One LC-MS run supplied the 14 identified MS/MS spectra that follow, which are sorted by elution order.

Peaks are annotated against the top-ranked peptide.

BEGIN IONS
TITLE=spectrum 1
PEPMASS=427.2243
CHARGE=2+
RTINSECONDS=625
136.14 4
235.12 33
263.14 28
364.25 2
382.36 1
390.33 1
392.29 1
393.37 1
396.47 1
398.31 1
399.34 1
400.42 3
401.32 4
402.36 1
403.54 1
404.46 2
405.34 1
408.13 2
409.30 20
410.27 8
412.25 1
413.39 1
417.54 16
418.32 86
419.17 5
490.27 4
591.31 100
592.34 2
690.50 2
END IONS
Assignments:
mz,ion
490.27,y5
591.31,y6 +T
263.14,b2 +YV
364.25,b3 +T
235.12,a2
418.32,precursor-H2O²⁺
592.34,y6 isotope
Rank 1: YVTTNAGK
Match confidence: 0.90
Calculated monoisotopic mass: 852.4341 Da
Order not fixed by the main ion series: Y1-V2, T4-K8

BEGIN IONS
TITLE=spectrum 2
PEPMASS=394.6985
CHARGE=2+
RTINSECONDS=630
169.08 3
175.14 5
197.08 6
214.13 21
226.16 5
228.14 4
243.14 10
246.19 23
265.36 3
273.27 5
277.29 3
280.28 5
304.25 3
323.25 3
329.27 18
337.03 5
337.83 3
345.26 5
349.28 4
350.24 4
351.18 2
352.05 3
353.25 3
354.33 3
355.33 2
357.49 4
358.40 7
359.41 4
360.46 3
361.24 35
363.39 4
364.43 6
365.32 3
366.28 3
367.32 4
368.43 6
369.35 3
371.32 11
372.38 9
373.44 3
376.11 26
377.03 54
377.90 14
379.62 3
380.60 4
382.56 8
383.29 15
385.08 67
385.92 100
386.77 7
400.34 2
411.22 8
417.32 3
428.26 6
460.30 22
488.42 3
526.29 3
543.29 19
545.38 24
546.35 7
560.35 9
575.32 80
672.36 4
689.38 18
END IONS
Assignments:
mz,ion
175.14,y1 +R
246.19,y2 +A
361.24,y3 +D
460.30,y4 +V
575.32,y5 +D
689.38,y6 +N
214.13,b2 +VN
329.27,b3 +D
428.26,b4 +V
543.29,b5 +D
672.36,y6-NH3
197.08,b2-NH3
411.22,b4-NH3
526.29,b5-NH3
385.92,precursor-H2O²⁺
Rank 1: VNDVDAR
Match confidence: 0.99
Calculated monoisotopic mass: 787.3824 Da
Order not fixed by the main ion series: none

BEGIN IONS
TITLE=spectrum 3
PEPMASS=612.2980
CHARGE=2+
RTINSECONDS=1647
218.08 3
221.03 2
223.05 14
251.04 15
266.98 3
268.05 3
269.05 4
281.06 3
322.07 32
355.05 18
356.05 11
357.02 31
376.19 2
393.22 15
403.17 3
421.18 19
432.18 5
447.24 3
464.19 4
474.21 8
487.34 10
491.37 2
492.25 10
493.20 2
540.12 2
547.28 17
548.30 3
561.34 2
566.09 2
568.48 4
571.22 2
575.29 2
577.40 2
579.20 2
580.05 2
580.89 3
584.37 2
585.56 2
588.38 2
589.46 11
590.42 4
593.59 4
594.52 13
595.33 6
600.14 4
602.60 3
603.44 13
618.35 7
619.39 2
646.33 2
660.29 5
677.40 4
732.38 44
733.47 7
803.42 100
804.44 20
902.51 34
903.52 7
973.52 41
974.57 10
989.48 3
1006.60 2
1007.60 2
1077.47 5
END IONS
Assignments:
mz,ion
218.08,y2 +AK
432.18,y4 +DV
547.28,y5 +D
618.35,y6 +A
732.38,y7 +N
803.42,y8 +A
902.51,y9 +V
973.52,y10 +A
487.34,y10²⁺
251.04,b2 +SY
322.07,b3 +A
421.18,b4 +V
492.25,b5 +A
677.40,b7 +NA
1077.47,b11
403.17,b4-H2O
474.21,b5-H2O
588.38,b6-H2O
660.29,b7-NH3
989.48,b10-NH3
223.05,a2
393.22,a4
464.19,a5
603.44,precursor-H2O²⁺
493.20,b5 isotope
548.30,y5 isotope
619.39,y6 isotope
733.47,y7 isotope
804.44,y8 isotope
903.52,y9 isotope
974.57,y10 isotope
Rank 1: SYAVANADDVAK
Match confidence: 0.99
Calculated monoisotopic mass: 1222.5830 Da
Order not fixed by the main ion series: S1-Y2, D9-V10

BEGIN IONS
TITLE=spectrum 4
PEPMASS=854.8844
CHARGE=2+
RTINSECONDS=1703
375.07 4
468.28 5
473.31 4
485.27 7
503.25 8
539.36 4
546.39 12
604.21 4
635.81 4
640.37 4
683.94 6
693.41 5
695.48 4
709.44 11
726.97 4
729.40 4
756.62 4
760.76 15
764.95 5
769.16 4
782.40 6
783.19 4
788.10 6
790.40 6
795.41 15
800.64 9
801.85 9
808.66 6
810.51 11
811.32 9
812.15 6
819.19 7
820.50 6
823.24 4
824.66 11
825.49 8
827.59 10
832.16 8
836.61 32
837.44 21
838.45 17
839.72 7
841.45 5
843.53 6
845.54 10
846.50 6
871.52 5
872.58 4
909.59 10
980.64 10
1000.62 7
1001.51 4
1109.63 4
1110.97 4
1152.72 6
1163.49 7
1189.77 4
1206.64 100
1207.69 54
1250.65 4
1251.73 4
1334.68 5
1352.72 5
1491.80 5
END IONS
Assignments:
mz,ion
546.39,y6
709.44,y7 +Y
909.59,y9 +AE
980.64,y10 +A
1109.63,y11 +E
1206.64,y12 +P
1334.68,y13 +Q
760.76,y15²⁺ +GE
375.07,b4
503.25,b5 +Q
729.40,b7 +PE
800.64,b8 +A
871.52,b9 +A
1000.62,b10 +E
1163.49,b11 +Y
1491.80,b15
820.50,y8-H2O
1189.77,y12-NH3
795.41,y16-H2O²⁺
485.27,b5-H2O
782.40,b8-H2O
843.53,a9
1001.51,b10 isotope
1207.69,y12 isotope
Rank 1: TSGEQPEAAEYGGVDAK
Match confidence: 0.99
Calculated monoisotopic mass: 1707.7588 Da
Order not fixed by the main ion series: T1-S2, G3-E4, G12-D15, A16-K17

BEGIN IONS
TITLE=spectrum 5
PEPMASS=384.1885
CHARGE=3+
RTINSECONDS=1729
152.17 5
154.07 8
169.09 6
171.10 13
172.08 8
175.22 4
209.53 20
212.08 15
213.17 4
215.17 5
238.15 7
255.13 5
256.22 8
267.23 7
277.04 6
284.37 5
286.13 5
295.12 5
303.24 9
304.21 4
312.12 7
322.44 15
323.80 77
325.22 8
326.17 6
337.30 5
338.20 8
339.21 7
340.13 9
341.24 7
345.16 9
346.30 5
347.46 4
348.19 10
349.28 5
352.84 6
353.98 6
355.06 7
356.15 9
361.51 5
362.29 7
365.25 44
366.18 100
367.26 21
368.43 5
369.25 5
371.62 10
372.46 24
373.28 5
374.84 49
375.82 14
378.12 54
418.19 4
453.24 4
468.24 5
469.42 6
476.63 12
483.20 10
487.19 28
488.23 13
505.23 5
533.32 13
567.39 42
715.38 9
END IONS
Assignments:
mz,ion
175.22,y1 +R
303.24,y2 +K
418.19,y3 +D
533.32,y4 +D
323.80,y5²⁺ +L
483.20,y8²⁺ +GFD
505.23,b5
487.19,b5-H2O
715.38,b7-H2O
215.17,a3
378.12,precursor-H2O³⁺
Rank 1: QGGFDLDDKR
Match confidence: 0.99
Calculated monoisotopic mass: 1149.5415 Da
Order not fixed by the main ion series: Q1-G2, G3-D5

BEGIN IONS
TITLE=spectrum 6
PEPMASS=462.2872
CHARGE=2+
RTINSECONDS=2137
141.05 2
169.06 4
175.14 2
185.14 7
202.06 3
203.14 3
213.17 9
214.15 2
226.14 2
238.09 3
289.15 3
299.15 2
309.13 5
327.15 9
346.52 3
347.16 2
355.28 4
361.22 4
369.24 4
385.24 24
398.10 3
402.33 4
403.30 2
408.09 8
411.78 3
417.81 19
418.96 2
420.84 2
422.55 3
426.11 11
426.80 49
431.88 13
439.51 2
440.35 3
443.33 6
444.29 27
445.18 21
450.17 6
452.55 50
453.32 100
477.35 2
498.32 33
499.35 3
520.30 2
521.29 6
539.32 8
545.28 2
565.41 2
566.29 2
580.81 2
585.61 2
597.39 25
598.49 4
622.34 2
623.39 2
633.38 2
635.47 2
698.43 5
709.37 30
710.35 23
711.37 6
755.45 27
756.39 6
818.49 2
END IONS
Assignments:
mz,ion
175.14,y1 +R
385.24,y3 +PL
498.32,y4 +I
597.39,y5 +V
698.43,y6 +T
755.45,y7 +G
426.80,y8²⁺ +P
169.06,b2 +AP
226.14,b3 +G
327.15,b4 +T
426.11,b5 +V
539.32,b6 +I
417.81,y8-H2O²⁺
309.13,b4-H2O
521.29,b6-H2O
141.05,a2
453.32,precursor-H2O²⁺
499.35,y4 isotope
598.49,y5 isotope
756.39,y7 isotope
Rank 1: APGTVIPLR
Match confidence: 0.99
Calculated monoisotopic mass: 922.5600 Da
Order not fixed by the main ion series: P7-L8

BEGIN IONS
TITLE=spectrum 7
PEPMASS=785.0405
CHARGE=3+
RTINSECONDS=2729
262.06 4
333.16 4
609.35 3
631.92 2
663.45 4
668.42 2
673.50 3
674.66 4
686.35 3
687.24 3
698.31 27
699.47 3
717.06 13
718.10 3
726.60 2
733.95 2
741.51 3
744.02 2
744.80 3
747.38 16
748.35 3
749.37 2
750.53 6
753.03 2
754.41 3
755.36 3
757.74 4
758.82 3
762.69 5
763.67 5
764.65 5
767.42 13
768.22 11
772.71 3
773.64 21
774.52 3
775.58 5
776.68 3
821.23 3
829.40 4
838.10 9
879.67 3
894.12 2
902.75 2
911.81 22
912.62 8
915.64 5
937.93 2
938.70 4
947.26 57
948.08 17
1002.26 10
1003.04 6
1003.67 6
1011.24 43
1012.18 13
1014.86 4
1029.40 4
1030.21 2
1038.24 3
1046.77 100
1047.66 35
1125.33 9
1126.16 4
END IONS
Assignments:
mz,ion
609.35,y10²⁺
673.50,y11²⁺ +Q
717.06,y12²⁺ +S
773.64,y13²⁺ +L
838.10,y14²⁺ +E
911.81,y15²⁺ +M[Oxidation]
947.26,y16²⁺ +A
1011.24,y17²⁺ +Q
1046.77,y18²⁺ +A
698.31,y18³⁺
747.38,y19³⁺ +F
262.06,b2 +NF
333.16,b3 +A
1002.26,y17-H2O²⁺
Rank 1: NFAQAM[Oxidation]ELSQNVEDEQSLKR
Match confidence: 0.90
Calculated monoisotopic mass: 2352.1016 Da
Order not fixed by the main ion series: N11-R20

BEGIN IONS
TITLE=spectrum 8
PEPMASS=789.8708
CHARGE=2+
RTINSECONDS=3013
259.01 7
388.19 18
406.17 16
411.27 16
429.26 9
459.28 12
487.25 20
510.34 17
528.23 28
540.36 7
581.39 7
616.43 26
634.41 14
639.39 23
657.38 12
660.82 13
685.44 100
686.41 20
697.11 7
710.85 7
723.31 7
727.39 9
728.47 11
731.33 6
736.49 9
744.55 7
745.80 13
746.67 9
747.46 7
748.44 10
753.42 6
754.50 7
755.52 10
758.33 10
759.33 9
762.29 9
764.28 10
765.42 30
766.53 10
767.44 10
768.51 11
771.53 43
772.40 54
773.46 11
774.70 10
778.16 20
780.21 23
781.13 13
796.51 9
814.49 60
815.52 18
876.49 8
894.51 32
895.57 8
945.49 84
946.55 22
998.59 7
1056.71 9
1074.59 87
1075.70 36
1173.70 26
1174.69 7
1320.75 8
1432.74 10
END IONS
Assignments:
mz,ion
685.44,y6
814.49,y7 +E
945.49,y8 +M
1074.59,y9 +E
1173.70,y10 +V
1320.75,y11 +F
660.82,y11²⁺
406.17,b3 +EEF
634.41,b5 +VE
765.42,b6 +M
894.51,b7 +E
1432.74,b12
796.51,y7-H2O
388.19,b3-H2O
487.25,b4-H2O
616.43,b5-H2O
876.49,b7-H2O
686.41,y6 isotope
766.53,b6 isotope
815.52,y7 isotope
895.57,b7 isotope
946.55,y8 isotope
1075.70,y9 isotope
1174.69,y10 isotope
Rank 1: EEFVEMEPNEVVK
Match confidence: 0.99
Calculated monoisotopic mass: 1577.7283 Da
Order not fixed by the main ion series: P8-V12

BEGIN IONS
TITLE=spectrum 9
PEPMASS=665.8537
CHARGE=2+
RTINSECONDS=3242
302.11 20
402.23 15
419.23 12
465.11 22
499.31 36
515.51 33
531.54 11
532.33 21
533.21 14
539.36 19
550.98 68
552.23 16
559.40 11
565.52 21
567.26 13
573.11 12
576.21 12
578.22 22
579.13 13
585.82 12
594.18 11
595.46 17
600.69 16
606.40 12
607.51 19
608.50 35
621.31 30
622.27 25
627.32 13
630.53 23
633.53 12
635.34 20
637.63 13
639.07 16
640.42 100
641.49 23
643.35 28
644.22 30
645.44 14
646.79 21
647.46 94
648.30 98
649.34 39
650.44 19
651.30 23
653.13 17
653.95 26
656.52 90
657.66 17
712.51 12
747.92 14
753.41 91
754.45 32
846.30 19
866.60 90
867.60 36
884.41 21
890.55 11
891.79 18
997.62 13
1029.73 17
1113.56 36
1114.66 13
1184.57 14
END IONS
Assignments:
mz,ion
402.23,y4
539.36,y5 +H
640.42,y6 +T
753.41,y7 +I
866.60,y8 +L
1029.73,y9 +Y
515.51,y9²⁺
550.98,y10²⁺ +A
608.50,y11²⁺ +D
302.11,b3 +DDA
465.11,b4 +Y
578.22,b5 +L
1113.56,b10
1184.57,b11 +A
656.52,precursor-H2O²⁺
641.49,y6 isotope
754.45,y7 isotope
867.60,y8 isotope
1114.66,b10 isotope
Rank 1: DDAYLITHALAK
Match confidence: 0.99
Calculated monoisotopic mass: 1329.6929 Da
Order not fixed by the main ion series: A9-L10

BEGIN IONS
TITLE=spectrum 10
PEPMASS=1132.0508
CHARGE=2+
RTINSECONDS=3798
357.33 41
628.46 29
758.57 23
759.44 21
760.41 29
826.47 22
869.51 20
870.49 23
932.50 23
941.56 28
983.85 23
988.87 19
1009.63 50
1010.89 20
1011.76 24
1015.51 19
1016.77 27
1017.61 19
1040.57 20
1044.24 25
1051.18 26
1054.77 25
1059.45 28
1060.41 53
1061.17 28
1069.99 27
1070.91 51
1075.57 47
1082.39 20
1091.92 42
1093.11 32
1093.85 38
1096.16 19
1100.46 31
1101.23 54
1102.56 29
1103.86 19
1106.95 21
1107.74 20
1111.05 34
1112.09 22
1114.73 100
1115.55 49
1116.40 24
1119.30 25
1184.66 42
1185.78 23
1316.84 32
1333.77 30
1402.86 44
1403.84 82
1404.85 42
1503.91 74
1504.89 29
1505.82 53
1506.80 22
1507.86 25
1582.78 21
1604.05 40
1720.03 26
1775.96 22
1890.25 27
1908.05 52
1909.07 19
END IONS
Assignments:
mz,ion
357.33,y3 +PLK
628.46,y6 +TGL
870.49,y8 +LE
941.56,y9 +A
1184.66,y11 +DQ
1402.86,y13 +SM
1503.91,y14 +T
760.41,b7
1775.96,b17-H2O
1185.78,y11 isotope
1504.89,y14 isotope
Rank 1: M[Oxidation]VQNGDVTSMDQALETGLPLK
Match confidence: 0.90
Calculated monoisotopic mass: 2262.0872 Da
Order not fixed by the main ion series: M1-V7, S9-M10, D11-Q12, L14-E15, T16-L18, P19-K21

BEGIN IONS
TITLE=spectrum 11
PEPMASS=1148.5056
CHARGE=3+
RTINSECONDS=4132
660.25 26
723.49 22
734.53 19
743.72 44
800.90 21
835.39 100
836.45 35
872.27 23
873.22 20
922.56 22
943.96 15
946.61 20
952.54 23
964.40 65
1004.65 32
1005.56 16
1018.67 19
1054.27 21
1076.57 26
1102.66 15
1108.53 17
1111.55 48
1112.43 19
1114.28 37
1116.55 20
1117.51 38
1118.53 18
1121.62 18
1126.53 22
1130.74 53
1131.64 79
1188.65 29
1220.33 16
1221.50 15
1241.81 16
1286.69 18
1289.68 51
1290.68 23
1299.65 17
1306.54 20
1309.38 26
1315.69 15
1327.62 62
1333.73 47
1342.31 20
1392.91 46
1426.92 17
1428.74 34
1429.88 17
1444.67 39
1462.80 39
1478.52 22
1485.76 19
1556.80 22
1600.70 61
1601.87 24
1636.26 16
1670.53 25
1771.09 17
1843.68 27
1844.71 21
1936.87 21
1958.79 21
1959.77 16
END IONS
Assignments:
mz,ion
1188.65,y11
1289.68,y12 +T
1485.76,y14 +PV
1600.70,y15 +D
800.90,y15²⁺
943.96,y18²⁺ +EGV
1286.69,y24²⁺
872.27,b8
1843.68,b17
922.56,b17²⁺
1958.79,b18 +D
1342.31,b25²⁺
1556.80,y29-H2O²⁺
1670.53,b15-NH3
660.25,y6 or b6
1392.91,y26²⁺ or b26²⁺
1290.68,y12 isotope
1601.87,y15 isotope
1844.71,b17 isotope
1959.77,b18 isotope
Rank 1: IAEAM[Oxidation]QPDPDDEDDEGVDPVTLANETGLDAER
Match confidence: 0.90
Calculated monoisotopic mass: 3442.4842 Da
Order not fixed by the main ion series: I1-D8, P9-D14, E15-V17, P19-V20, L22-E25, T26-R32

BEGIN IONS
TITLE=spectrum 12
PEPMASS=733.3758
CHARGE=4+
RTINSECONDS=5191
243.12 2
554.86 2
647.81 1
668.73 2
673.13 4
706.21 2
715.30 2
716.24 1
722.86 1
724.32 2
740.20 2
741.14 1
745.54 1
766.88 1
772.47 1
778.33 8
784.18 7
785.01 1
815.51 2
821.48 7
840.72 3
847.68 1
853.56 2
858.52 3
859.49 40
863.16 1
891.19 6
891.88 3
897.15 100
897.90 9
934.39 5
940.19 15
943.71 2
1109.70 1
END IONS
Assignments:
mz,ion
858.52,y7
784.18,y14²⁺
706.21,y19³⁺
778.33,y21³⁺ +DT
821.48,y22³⁺ +E
859.49,y23³⁺ +N
940.19,y25³⁺ +EI
243.12,b2 +IE
815.51,b7
897.15,y16²⁺ or y24³⁺
Rank 1: IEINEDTGEHLISGQGELHLEVITQR
Match confidence: 0.99
Calculated monoisotopic mass: 2929.4781 Da
Order not fixed by the main ion series: D6-T7, G8-I12, S13-H19, L20-R26

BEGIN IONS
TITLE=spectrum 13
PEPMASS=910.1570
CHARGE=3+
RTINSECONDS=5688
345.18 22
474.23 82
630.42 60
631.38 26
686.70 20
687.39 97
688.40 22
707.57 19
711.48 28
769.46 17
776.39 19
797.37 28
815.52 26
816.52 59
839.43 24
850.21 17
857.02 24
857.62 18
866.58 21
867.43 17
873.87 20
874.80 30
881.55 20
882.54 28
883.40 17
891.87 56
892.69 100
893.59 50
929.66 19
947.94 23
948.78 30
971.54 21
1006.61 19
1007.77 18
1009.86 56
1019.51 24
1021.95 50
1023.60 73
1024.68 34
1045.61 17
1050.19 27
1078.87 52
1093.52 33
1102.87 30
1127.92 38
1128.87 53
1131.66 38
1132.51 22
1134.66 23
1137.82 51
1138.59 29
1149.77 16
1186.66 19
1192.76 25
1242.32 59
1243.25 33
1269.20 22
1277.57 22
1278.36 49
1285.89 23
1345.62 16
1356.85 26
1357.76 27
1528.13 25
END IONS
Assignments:
mz,ion
345.18,y3 +VAR
474.23,y4 +E
630.42,y6 +GV
687.39,y7 +G
816.52,y8 +E
929.66,y9 +L
1131.66,y11 +DS
686.70,y14²⁺ +GLA
1009.86,y21²⁺
1137.82,y24²⁺ +ANA
711.48,b7
839.43,b9 +GA
1023.60,b11 +AI
1186.66,b12 +Y
1285.89,b13 +V
1356.85,b14 +A
707.57,b15²⁺ +G
857.02,b18²⁺ +LAD
1021.95,b21²⁺ +SLE
1050.19,b22²⁺ +G
1078.87,b23²⁺ +G
1127.92,b24²⁺ +V
1192.76,b25²⁺ +E
1242.32,b26²⁺ +V
1277.57,b27²⁺ +A
1006.61,b11-NH3
882.54,a10
631.38,y6 isotope
688.40,y7 isotope
1024.68,b11 isotope
1132.51,y11 isotope
1357.76,b14 isotope
Rank 1: DLILANAGAAIYVAGLADSLEGGVEVAR
Match confidence: 0.99
Calculated monoisotopic mass: 2727.4443 Da
Order not fixed by the main ion series: D1-L4, A5-A7, G8-A9, A10-I11, L16-A17

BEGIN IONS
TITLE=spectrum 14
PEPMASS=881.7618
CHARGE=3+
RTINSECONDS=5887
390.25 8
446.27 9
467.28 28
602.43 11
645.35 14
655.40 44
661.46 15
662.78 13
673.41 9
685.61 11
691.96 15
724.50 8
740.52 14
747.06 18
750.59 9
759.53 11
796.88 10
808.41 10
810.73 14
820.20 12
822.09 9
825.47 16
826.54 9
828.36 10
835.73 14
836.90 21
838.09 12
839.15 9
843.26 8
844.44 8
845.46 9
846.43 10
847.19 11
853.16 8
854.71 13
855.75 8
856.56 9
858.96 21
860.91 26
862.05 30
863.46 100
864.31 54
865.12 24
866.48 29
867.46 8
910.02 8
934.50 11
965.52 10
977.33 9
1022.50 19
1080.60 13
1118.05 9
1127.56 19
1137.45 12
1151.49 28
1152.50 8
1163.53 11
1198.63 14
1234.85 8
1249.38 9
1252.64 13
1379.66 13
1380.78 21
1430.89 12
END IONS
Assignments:
mz,ion
390.25,y4
866.48,y8
965.52,y9 +V
1080.60,y10 +D
860.91,y16²⁺
661.46,b6
808.41,b7 +F
1022.50,b9 +DV
1127.56,b20²⁺
1163.53,b21²⁺ +A
1198.63,b22²⁺ +A
1249.38,b23²⁺ +T
747.06,y14²⁺ or b13²⁺
1151.49,b10 or y11
1379.66,y13 or b12
867.46,y8 isotope
Rank 1: FADIDVFDVELDIADVDDFVAATK
Match confidence: 0.90
Calculated monoisotopic mass: 2642.2639 Da
Order not fixed by the main ion series: F1-V6, E10-A14, D17-V20

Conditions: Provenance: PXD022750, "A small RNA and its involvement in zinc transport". The sample derives from Haloferax volcanii. The study characterises the small RNA s479 of the halophilic archaeon Haloferax volcanii by comparing a s479 deletion strain with the wild type. Triplicate cultures of each strain were split into cytosolic and membrane fractions, and each fraction was analysed by label-free GeLC-MS/MS to find proteins under s479 control. Proteins were subjected to digestion with trypsin. Data were collected with CID fragmentation on LTQ Orbitrap Velos. Fragment tolerance: 0.5 m/z.